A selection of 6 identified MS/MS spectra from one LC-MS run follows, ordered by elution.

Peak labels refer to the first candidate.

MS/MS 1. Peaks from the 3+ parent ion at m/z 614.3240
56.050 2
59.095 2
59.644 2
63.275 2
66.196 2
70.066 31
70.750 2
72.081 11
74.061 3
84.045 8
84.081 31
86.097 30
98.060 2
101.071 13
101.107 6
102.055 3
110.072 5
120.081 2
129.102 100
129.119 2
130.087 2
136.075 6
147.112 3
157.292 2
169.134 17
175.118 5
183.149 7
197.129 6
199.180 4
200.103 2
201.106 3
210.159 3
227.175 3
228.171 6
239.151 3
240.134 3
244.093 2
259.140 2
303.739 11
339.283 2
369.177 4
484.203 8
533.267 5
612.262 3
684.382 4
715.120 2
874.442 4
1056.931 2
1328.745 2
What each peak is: 175.12 (y1 +R); 533.27 (y4 +EQT); 874.44 (y7 +PMI); 228.17 (b2 +KV); 259.14 (y2-NH3); 210.16 (b2-H2O); 101.11 (a1); 369.18 (int PVGD); 484.20 (int PVGDD); 612.26 (int PVGDDQ); 70.07 (imm. P); 72.08 (imm. V); 74.06 (imm. T); 84.05 (imm. E-H2O); 84.08 (imm. K-NH3); 86.10 (imm. L/I); 101.07 (imm. Q); 102.06 (imm. E)
Peptide matches:
* KVPVGDDQKPMIEQTR	90%
Formula: C78H133N23O26S

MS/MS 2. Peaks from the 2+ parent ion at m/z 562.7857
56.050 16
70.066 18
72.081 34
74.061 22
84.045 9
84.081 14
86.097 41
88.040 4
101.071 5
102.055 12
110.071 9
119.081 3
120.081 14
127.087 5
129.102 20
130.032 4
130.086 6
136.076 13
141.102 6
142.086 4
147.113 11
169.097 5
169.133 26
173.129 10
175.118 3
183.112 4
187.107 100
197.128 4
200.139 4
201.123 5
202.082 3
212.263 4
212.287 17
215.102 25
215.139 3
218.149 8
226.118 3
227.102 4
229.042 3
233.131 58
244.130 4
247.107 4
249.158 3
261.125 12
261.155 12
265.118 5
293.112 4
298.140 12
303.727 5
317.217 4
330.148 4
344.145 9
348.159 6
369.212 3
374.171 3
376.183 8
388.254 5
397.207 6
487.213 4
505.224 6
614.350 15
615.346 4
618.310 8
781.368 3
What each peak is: 147.11 (y1 +K); 218.15 (y2 +A); 317.22 (y3 +V); 388.25 (y4 +A); 614.35 (y6 +PE); 261.13 (b2 +M[+15.9949]I); 348.16 (b3 +S); 129.10 (y1-H2O); 130.09 (y1-NH3); 200.14 (y2-H2O); 201.12 (y2-NH3); 197.13 (b2-CH4SO); 330.15 (b3-H2O); 233.13 (a2); 298.14 (int PEA); 397.21 (int PEAV); 70.07 (imm. P); 72.08 (imm. V); 84.05 (imm. E-H2O); 84.08 (imm. K-NH3); 86.10 (imm. L/I); 102.06 (imm. E); 136.08 (imm. Y)
Peptide matches:
* M[+15.9949]ISYPEAVAK	99%
Formula: C50H81N11O16S
Protein: UDP-N-acetylmuramate--L-alanine ligase (murC, A0ABN9YP13)
Protein's organism: Fructobacillus tropaeoli
Apparently also in the isolation window: DVEYLEDNK/2 at m/z 562.76, with 215.10 (b2); 261.16 (y2); 344.15 (b3); 376.18 (y3); 505.22 (y4); 618.31 (y5); 781.37 (y6)

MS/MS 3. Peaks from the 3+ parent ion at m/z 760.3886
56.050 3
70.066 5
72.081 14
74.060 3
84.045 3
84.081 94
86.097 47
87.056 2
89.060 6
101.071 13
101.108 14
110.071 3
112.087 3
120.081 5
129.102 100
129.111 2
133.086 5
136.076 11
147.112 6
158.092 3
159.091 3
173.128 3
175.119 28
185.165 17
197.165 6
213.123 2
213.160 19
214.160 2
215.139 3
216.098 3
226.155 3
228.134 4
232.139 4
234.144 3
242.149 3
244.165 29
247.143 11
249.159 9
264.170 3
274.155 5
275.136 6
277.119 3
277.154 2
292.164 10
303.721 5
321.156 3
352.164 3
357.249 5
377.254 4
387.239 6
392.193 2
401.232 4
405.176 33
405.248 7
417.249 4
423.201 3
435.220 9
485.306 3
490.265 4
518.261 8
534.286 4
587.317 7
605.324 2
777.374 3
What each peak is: 175.12 (y1 +R); 417.25 (y3 +IE); 401.23 (y6++ +RVE); 587.32 (y10++); 292.16 (b2 +KY); 405.25 (b3 +I); 534.29 (b4 +E); 777.37 (b6 +EN); 158.09 (y1-NH3); 274.16 (b2-H2O); 275.14 (b2-NH3); 387.24 (b3-H2O); 101.11 (a1); 264.17 (a2); 377.25 (a3); 72.08 (imm. V); 74.06 (imm. T); 84.05 (imm. E-H2O); 84.08 (imm. K-NH3); 86.10 (imm. L/I); 87.06 (imm. N); 112.09 (imm. R-NH3); 136.08 (imm. Y)
Peptide matches:
* KYIEENLTDASVDRVEIER	90%
Formula: C97H159N27O36
Protein: Small ribosomal subunit protein uS3 (rpsC, A0A3F3H220)
Protein's organism: Fructobacillus tropaeoli

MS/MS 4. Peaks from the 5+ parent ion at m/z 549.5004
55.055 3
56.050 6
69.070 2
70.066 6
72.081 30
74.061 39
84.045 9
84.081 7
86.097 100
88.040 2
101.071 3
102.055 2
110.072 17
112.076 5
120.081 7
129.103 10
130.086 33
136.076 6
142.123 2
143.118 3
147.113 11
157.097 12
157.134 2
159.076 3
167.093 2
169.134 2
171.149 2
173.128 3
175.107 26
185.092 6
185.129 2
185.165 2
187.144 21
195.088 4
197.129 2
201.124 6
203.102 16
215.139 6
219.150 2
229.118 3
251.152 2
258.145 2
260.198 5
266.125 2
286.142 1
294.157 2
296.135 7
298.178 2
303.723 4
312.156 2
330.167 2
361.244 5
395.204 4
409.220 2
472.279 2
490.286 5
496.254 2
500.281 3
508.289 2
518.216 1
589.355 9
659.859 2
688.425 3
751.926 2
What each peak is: 147.11 (y1 +K); 74.06 (y1++); 260.20 (y2 +L); 361.24 (y3 +T); 490.29 (y4 +E); 589.36 (y5 +V); 688.43 (y6 +V); 659.86 (y11++); 751.93 (y13++ +AL); 203.10 (b2 +TT); 129.10 (y1-H2O); 130.09 (y1-NH3); 472.28 (y4-H2O); 185.09 (b2-H2O); 298.18 (b3-H2O); 175.11 (a2); 157.13 (int LA-CO); 159.08 (int TG); 167.09 (int GH-CO); 173.13 (int VT-CO); 185.13 (int LA); 187.14 (int TI-CO); 195.09 (int GH); 197.13 (int TI-H2O); 201.12 (int VT); 215.14 (int TI); 229.12 (int DL); 251.15 (int LH); 266.13 (int HQ); 294.16 (int GHV); 296.14 (int TGH); 312.16 (int TDL-H2O); 330.17 (int TDL); 395.20 (int TGHV); 409.22 (int ITGH); 72.08 (imm. V); 84.05 (imm. E-H2O); 84.08 (imm. K-NH3); 86.10 (imm. L/I); 88.04 (imm. D); 101.07 (imm. Q); 102.06 (imm. E); 110.07 (imm. H)
Peptide matches:
* TTITGHVTTTDLALHQHDLVVETLK	90%
Formula: C120H199N33O40

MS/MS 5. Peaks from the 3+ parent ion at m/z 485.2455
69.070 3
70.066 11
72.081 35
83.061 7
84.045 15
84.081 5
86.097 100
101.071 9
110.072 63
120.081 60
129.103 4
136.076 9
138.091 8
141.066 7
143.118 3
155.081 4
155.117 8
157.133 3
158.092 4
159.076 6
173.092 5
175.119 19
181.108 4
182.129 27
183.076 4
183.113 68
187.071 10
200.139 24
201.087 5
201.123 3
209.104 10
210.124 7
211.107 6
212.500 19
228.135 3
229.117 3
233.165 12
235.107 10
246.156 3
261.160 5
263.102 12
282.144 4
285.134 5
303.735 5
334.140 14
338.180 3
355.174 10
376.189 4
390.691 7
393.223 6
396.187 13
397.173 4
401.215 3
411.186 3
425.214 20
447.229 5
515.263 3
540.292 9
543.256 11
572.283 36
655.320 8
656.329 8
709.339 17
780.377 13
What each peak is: 175.12 (y1 +R); 338.18 (y2 +Y); 425.21 (y3 +S); 572.28 (y4 +F); 709.34 (y5 +H); 355.17 (y5++); 780.38 (y6 +A); 390.69 (y6++); 447.23 (y7++ +I); 228.14 (b2 +QV); 515.26 (b9++); 158.09 (y1-NH3); 210.12 (b2-H2O); 211.11 (b2-NH3); 282.14 (b3-NH3); 396.19 (b4-H2O); 397.17 (b4-NH3); 543.26 (b5-H2O); 656.33 (b6-H2O); 101.07 (a1); 200.14 (a2); 159.08 (int AD-CO); 181.11 (int AH-CO); 187.07 (int AD); 209.10 (int AH); 233.17 (int FI-CO); 235.11 (int FS); 261.16 (int FI); 263.10 (int DF); 285.13 (int HF); 334.14 (int ADF); 72.08 (imm. V); 84.05 (imm. Q-NH3); 86.10 (imm. L/I); 110.07 (imm. H); 120.08 (imm. F); 136.08 (imm. Y)
Peptide matches:
* QVADFIAHFSYR	99%
Formula: C68H96N18O18
Protein: Glucose-6-phosphate 1-dehydrogenase (zwf, A0ABN9YYD4)
Protein's organism: Fructobacillus tropaeoli

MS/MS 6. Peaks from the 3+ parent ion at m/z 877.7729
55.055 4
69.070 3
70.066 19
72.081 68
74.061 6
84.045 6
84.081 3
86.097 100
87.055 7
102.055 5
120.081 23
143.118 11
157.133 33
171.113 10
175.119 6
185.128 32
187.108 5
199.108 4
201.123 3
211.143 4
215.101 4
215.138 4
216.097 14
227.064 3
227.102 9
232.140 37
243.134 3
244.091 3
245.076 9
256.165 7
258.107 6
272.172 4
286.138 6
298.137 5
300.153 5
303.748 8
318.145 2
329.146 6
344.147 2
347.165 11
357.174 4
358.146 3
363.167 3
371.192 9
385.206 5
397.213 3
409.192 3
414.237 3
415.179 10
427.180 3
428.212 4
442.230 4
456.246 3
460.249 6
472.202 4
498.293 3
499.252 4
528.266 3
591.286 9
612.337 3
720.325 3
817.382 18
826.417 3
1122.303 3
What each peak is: 175.12 (y1 +R); 232.14 (y2 +G); 347.17 (y3 +D); 460.25 (y4 +L); 591.29 (y5 +M); 720.33 (y6 +E); 817.38 (y7 +P); 409.19 (y7++); 185.13 (b2 +AL); 256.17 (b3 +A); 371.19 (b4 +D); 442.23 (b5 +A); 499.25 (b6 +G); 612.34 (b7 +L); 826.42 (b9 +DV); 157.13 (a2); 143.12 (int GL-CO); 171.11 (int GL); 187.11 (int DV-CO); 199.11 (int PE-CO); 201.12 (int VT); 215.10 (int DV); 215.14 (int IE-CO); 216.10 (int TN); 227.06 (int ED-H2O); 227.10 (int PE); 243.13 (int IE); 244.09 (int DAG); 245.08 (int ED); 258.11 (int ADA); 286.14 (int GLD); 300.15 (int LAD); 344.15 (int EDV); 357.17 (int DAGL); 363.17 (int TNF); 385.21 (int GLDV); 415.18 (int GIED); 70.07 (imm. P); 72.08 (imm. V); 74.06 (imm. T); 84.05 (imm. E-H2O); 86.10 (imm. L/I); 87.06 (imm. N); 102.06 (imm. E); 120.08 (imm. F)
Peptide matches:
* ALADAGLDVIGIEDVTNFPEMLDGR	99%
Formula: C114H183N29O40S
Protein: Bifunctional purine biosynthesis protein PurH (purH, A0A3F3H2U7)
Protein's organism: Fructobacillus tropaeoli

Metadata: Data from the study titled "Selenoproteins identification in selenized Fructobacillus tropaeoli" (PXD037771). Organism of origin: Fructobacillus tropaeoli. Sample details: strain: CRL 2034; material: cell-free extract; medium: MRSf; time: 24 h growth; extract: size-exclusion chromatography selenium peak fraction, trypsin digest. Enzymatic digestion was performed using trypsin. Spectra were acquired by HCD fragmentation; the instrument was Q Exactive HF.